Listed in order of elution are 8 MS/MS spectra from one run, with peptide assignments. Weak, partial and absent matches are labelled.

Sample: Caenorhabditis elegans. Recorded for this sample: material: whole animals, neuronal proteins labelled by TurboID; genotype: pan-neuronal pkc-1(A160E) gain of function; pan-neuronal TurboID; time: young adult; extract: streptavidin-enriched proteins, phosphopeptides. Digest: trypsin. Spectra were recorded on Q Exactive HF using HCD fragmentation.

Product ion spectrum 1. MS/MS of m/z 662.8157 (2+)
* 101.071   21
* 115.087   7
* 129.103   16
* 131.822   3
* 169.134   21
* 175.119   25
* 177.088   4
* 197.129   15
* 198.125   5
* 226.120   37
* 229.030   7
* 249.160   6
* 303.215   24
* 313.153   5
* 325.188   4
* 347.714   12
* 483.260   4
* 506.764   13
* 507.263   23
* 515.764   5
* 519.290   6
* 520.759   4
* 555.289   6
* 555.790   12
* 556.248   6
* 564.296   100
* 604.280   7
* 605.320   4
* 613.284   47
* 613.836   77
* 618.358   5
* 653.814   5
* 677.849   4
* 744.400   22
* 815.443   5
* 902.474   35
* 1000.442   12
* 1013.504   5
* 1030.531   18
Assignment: VPQSAGS(ph)VSEKR 99%
Molecular formula: C51H90N17O22P
Protein's organism: Caenorhabditis elegans
Identified fragments: 101.07 (immonium Q); 169.13 (a2); 175.12 (y1); 197.13 (b2); 198.13 (internal-PQ-CO); 226.12 (internal-PQ); 303.22 (y2); 313.15 (internal-PQS); 325.19 (b3); 483.26 (b5); 515.76 (y10-H3PO4++); 519.29 (y4); 556.25 (y10-NH3++); 564.30 (y11-H3PO4++); 604.28 (y11-H2O++); 613.28 (y11++); 618.36 (y5); 653.81 (p-H2O++); 744.40 (y7-H3PO4); 815.44 (y8-H3PO4); 902.47 (y9-H3PO4); 1000.44 (y9); 1030.53 (y10-H3PO4)

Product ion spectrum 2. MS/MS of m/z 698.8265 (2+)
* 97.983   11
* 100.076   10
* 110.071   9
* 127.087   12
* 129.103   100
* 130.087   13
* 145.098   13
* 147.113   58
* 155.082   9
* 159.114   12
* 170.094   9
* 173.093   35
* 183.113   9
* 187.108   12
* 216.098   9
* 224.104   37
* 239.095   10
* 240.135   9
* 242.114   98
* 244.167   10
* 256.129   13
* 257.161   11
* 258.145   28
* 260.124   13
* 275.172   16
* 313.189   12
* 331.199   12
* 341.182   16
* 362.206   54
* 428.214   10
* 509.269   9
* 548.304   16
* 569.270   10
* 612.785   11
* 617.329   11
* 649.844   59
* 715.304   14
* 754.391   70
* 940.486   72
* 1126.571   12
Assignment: ATSVSVHS(ph)SVSQK 95%
Molecular formula: C54H94N17O24P
Protein's organism: Caenorhabditis elegans
Identified fragments: 110.07 (immonium H); 129.10 (y1-H2O); 130.09 (y1-NH3); 145.10 (a2); 147.11 (y1); 155.08 (b2-H2O); 159.11 (internal-SV-CO); 173.09 (b2); 187.11 (internal-SV); 216.10 (internal-SQ); 242.11 (b3-H2O); 257.16 (y2-H2O); 258.15 (y2-NH3); 260.12 (b3); 275.17 (y2); 341.18 (b4-H2O); 362.21 (y3); 428.21 (b5-H2O); 548.30 (y5); 569.27 (y10++); 612.79 (y11++); 617.33 (y6-H3PO4); 649.84 (p-H3PO4++); 715.30 (y6); 754.39 (y7-H3PO4); 940.49 (y9-H3PO4)

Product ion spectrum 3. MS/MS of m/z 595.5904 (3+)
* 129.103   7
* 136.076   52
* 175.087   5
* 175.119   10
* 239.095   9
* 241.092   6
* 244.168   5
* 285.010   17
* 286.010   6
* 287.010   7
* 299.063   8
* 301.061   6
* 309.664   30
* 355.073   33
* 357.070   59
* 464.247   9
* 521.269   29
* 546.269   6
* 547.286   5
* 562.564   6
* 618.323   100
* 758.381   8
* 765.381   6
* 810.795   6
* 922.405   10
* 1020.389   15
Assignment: SAS(ph)PHSTSGQFPGTSTR 50% / S(ph)ASPHSTSGQFPGTSTR 15% / SASPHSTS(ph)GQFPGTSTR 10% / SASPHS(ph)TSGQFPGTSTR 10% / something else 15%
Protein's organism: Caenorhabditis elegans
Identified fragments (best match): 175.12 (y1); 309.66 (y6++); 464.25 (y4); 521.27 (y5); 618.32 (y6); 922.41 (b10-H3PO4); 1020.39 (b10)

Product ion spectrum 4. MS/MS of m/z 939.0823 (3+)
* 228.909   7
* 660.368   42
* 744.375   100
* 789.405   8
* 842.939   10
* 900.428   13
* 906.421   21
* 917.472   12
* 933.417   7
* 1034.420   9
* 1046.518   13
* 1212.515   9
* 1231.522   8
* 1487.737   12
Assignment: EFDKNDSES(ph)PVPSEKEQEPTTVSR 75% / EFDKNDS(ph)ESPVPSEKEQEPTTVSR 15%
Protein's organism: Caenorhabditis elegans
Identified fragments (best match): 660.37 (y6); 744.38 (y13++); 789.41 (y7); 906.42 (p-H3PO4+++); 917.47 (y8); 933.42 (p-NH3+++); 1034.42 (b9-H3PO4); 1046.52 (y9); 1487.74 (y13)

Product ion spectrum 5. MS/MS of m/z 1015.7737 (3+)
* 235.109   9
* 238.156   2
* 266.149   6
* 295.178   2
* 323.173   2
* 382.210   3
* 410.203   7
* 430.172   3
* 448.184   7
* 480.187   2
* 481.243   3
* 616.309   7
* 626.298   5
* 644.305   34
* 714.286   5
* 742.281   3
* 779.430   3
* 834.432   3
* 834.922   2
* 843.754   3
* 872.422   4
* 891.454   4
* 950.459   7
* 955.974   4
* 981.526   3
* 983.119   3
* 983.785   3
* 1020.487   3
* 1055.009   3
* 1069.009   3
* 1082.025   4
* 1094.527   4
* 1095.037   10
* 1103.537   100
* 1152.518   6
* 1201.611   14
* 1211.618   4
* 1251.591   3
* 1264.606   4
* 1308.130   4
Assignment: YASGS(ph)PVPS(ph)EENSNRVTETTTTTTVTR 70% / YAS(ph)GSPVPS(ph)EENSNRVTETTTTTTVTR 15%
Protein's organism: Caenorhabditis elegans
Identified fragments (best match): 235.11 (b2); 448.18 (b5-H3PO4); 644.31 (b7-H3PO4); 714.29 (a7); 742.28 (b7); 779.43 (y7); 834.43 (y15++); 891.45 (y16++); 955.97 (y17++); 981.53 (y9); 983.12 (p-H3PO4+++); 1020.49 (y18++); 1055.01 (y19-H3PO4++); 1103.54 (y20-H3PO4++); 1152.52 (y20++); 1201.61 (y22-H3PO4++); 1211.62 (y11)

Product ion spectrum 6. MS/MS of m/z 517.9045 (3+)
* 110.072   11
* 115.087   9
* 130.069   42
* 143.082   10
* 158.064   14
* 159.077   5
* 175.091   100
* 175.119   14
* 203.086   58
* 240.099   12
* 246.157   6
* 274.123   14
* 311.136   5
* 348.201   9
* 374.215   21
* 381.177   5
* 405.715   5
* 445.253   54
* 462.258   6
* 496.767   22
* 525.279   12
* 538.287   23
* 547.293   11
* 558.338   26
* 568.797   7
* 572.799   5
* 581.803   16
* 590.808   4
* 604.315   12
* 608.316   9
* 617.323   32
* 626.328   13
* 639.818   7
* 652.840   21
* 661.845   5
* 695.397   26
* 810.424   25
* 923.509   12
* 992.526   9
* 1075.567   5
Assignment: MAASTS(ph)IDHLAGAAR 98%
Molecular formula: C60H103N20O24PS
Protein's organism: Caenorhabditis elegans
Identified fragments: 110.07 (immonium H); 115.09 (internal-AA-CO); 143.08 (internal-AA); 159.08 (internal-AS); 175.09 (a2); 175.12 (y1); 203.09 (b2); 246.16 (y2); 274.12 (b3); 348.20 (y7++); 374.22 (y4); 405.72 (y8++); 445.25 (y5); 462.26 (y9++); 496.77 (y10-H3PO4++); 547.29 (y11-H3PO4++); 558.34 (y6); 590.81 (y12-H3PO4++); 626.33 (y13-H3PO4++); 661.85 (y14-H3PO4++); 695.40 (y7); 810.42 (y8); 923.51 (y9); 992.53 (y10-H3PO4)

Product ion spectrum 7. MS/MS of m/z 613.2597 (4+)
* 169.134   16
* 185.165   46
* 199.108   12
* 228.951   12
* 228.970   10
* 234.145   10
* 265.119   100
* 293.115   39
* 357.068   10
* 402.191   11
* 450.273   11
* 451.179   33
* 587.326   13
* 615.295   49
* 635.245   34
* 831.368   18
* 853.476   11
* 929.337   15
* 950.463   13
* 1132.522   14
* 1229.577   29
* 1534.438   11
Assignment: YEPEDSHS(ph)PVPSEDDVHGFVK 70% / YEPEDS(ph)HSPVPSEDDVHGFVK 15%
Protein's organism: Caenorhabditis elegans
Identified fragments (best match): 265.12 (a2); 293.12 (b2); 450.27 (y4); 587.33 (y5); 615.30 (y11++); 1132.52 (y10); 1229.58 (y11)

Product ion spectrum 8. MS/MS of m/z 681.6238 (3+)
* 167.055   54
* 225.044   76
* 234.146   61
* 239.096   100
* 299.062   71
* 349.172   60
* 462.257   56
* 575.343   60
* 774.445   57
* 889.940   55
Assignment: EGGDGAS(ph)GAEEGTAQALLDSK 60% / EGGDGASGAEEGT(ph)AQALLDSK 30%
Protein's organism: Caenorhabditis elegans
Identified fragments (best match): 234.15 (y2); 349.17 (y3); 462.26 (y4); 575.34 (y5); 774.45 (y7)